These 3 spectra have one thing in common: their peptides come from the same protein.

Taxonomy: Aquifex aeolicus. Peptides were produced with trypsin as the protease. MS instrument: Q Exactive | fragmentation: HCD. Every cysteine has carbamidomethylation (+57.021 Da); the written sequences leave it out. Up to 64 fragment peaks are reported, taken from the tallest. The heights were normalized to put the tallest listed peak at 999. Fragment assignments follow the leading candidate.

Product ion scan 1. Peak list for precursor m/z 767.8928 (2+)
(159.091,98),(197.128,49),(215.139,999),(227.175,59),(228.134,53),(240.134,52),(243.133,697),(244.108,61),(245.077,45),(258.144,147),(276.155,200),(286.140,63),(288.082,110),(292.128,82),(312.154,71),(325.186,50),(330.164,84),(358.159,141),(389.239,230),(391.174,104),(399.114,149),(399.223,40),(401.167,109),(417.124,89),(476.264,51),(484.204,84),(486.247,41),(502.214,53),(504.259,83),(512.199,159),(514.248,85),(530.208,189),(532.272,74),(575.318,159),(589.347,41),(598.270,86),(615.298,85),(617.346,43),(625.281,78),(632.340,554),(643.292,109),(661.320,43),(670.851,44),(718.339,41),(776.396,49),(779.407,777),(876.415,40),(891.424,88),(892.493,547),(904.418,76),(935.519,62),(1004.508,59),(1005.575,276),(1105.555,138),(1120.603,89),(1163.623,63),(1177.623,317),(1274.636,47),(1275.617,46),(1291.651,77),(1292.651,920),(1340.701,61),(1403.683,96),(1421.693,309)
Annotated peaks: 215.139: a(2) | 1292.651: y(11) | 779.407: y(6) | 243.133: b(2) | 632.340: y(5) | 892.493: y(7) | 1177.623: y(10) | 1421.693: y(12) | 1005.575: y(8) | 389.239: y(3) | 276.155: y(2) | 530.208: b(5) | 512.199: b(5)-H2O | 575.318: y(4) | 258.144: y(2)-H2O | 358.159: b(3) | 288.082: int(DGD) | 643.292: b(6) | 401.167: int(DGDL) | 391.174: int(FGW) | 159.091: imm W | 1403.683: y(12)-H2O | 1120.603: y(9) | 417.124: int(EDGD) | 615.298: a(6) | 330.164: a(3) | 504.259: int(LFGW) | 625.281: b(6)-H2O | 286.140: int(GDL) | 244.108: int(GW) | 227.175: int(LL) | 502.214: a(5) | 1274.636: y(11)-H2O | 1275.617: y(11)-NH3 | 245.077: int(ED) | 399.223: int(GDLL)
Interpretation: IEDGDLLFGWIEK - very strong, 99%

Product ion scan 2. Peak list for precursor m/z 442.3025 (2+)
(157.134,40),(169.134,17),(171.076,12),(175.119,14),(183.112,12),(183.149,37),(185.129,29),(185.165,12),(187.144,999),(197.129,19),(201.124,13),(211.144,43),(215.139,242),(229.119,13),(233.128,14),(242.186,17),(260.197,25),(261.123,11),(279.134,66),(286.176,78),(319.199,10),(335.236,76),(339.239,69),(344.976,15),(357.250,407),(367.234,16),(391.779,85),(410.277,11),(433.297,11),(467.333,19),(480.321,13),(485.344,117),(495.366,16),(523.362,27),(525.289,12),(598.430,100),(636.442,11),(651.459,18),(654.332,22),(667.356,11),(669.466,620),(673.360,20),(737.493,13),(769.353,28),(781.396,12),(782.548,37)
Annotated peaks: 187.144: a(2) | 669.466: y(6) | 357.250: y(3) | 215.139: b(2) | 485.344: y(4) | 598.430: y(5) | 391.779: y(7)^2+ | 286.176: b(3) | 335.236: y(6)^2+ | 339.239: y(3)-H2O | 211.144: int(PI) | 157.134: int(LA-CO) | 782.548: y(7) | 183.149: int(PI-CO) | 185.129: int(LA) | 260.197: y(2) | 467.333: y(4)-H2O | 197.129: b(2)-H2O | 242.186: y(2)-H2O | 737.493: b(7) | 410.277: int(AIKP) | 433.297: precursor-H2O^2+
Interpretation: TLAIKPIK - very strong, 99%

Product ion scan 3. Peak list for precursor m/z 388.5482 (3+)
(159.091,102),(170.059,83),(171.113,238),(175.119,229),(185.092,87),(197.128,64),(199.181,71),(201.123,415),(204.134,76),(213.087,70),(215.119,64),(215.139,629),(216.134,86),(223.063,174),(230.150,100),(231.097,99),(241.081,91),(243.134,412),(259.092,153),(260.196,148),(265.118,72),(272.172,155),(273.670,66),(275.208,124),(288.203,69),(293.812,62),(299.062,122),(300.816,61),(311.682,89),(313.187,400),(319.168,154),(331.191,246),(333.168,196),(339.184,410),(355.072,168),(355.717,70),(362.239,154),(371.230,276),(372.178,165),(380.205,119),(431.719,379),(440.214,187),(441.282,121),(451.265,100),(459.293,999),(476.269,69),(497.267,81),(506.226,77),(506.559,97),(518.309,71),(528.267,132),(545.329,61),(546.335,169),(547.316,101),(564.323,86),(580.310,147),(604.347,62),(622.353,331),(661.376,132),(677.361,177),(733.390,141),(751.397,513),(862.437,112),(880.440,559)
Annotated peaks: 459.293: y(4) | 880.440: y(7) | 751.397: y(6) | 313.187: int(PSK) | 431.719: y(7)-H2O^2+ | 622.353: y(5) | 171.113: b(2) | 372.178: int(IEE) | 362.239: y(3) | 733.390: y(6)-H2O | 275.208: y(2) | 441.282: y(4)-H2O | 862.437: y(7)-H2O | 230.150: y(4)^2+ | 311.682: y(5)^2+ | 497.267: y(8)^2+ | 604.347: y(5)-H2O
Interpretation: GLIEEYPSKK - very strong, 99%

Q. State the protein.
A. Heterodisulfide reductase subunit C (hdrC, O66717).

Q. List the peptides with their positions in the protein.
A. GLIEEYPSKK (141-150), IEDGDLLFGWIEK (165-177), TLAIKPIK (204-211).

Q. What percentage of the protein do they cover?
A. Residues covered: 31; residues in the protein: 253; coverage: 12%.